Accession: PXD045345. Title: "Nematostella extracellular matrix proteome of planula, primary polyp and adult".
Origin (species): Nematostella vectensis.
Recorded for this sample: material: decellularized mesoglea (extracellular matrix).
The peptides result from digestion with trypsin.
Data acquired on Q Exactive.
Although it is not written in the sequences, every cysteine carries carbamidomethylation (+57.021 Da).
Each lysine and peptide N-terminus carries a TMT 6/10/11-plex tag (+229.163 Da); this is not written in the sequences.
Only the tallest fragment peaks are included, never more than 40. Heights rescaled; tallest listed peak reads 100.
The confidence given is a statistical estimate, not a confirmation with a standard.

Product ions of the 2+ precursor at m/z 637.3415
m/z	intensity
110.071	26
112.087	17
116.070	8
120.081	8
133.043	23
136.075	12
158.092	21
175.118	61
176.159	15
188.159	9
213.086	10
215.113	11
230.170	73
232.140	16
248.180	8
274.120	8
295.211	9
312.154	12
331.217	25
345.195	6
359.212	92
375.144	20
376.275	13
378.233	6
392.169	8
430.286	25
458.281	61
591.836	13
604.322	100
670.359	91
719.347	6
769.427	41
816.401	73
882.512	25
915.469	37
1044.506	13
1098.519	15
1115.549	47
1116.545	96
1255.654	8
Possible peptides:
- EVPDVLCGR [99%]
Mods: only the fixed ones
Elemental formula: C51[13C]4H93N14[15N]O17S
Precursor mass error: -1.1 ppm
Explained intensity: 73%
Bond coverage: 8 of 8
Protein match: E3 ubiquitin-protein ligase CHIP (NEMVEDRAFT_v1g169527, A7SE44)
Species: Nematostella vectensis
Observed mass: 1272.668 Da
Labelled peaks:
604.32 y5
359.21 b1
670.36 b4
230.17 cleaved tag
816.40 y7
175.12 y1
458.28 b2
769.43 b5
915.47 y8
882.51 b6
331.22 a1
430.29 a2
133.04 imm C(cam)
158.09 y1-NH3
375.14 y3-NH3
112.09 imm R-NH3
232.14 y2
312.15 VPD internal
215.11 y2-NH3
213.09 PD internal
392.17 y3
274.12 LC internal
719.35 y6